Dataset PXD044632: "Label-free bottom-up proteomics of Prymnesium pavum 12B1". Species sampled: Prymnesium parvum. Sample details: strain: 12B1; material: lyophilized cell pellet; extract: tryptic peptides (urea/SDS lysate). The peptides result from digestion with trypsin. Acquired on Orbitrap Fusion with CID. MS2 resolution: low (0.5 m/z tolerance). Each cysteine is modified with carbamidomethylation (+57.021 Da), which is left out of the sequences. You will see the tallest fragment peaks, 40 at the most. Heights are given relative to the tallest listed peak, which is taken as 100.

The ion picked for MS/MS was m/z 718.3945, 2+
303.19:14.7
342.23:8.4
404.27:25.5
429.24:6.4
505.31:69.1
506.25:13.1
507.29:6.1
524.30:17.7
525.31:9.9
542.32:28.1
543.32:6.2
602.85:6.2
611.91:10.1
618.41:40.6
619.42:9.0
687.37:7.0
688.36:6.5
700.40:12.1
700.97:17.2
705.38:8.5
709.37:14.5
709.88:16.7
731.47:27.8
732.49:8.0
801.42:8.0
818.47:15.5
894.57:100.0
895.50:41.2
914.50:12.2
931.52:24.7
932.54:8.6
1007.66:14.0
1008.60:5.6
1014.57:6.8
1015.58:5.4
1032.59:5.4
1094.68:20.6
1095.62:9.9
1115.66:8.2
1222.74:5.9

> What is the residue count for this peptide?
Residues: 13.

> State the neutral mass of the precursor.
First m/z − 1.00728, then × 2: 1434.774 Da.

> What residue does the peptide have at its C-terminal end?
R = arginine.

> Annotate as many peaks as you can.
- 303.19: y3 +GAR
- 404.27: y4 +T
- 505.31: y5 +T
- 618.41: y6 +I
- 731.47: y7 +L
- 894.57: y8 +Y
- 1007.66: y9 +I
- 1094.68: y10 +S
- 1222.74: y11 +Q
- 611.91: y11²⁺
- 342.23: b3 +VNQ
- 429.24: b4 +S
- 542.32: b5 +I
- 705.38: b6 +Y
- 818.47: b7 +L
- 931.52: b8 +I
- 1032.59: b9 +T
- 602.85: y11-H2O²⁺
- 524.30: b5-H2O
- 687.37: b6-H2O
- 801.42: b7-NH3
- 914.50: b8-NH3
- 1014.57: b9-H2O
- 1115.66: b10-H2O
- 709.37: prec-H2O²⁺
- 506.25: y5 M+1
- 543.32: b5 M+1
- 619.42: y6 M+1
- 732.49: y7 M+1
- 895.50: y8 M+1
- 932.54: b8 M+1
- 1008.60: y9 M+1
- 1095.62: y10 M+1

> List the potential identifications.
{"VNQSIYLITTGAR": "99%"}

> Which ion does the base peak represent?
mz=894.57; ion=y8; description=the last 8 residues (YLITTGAR), charge 1+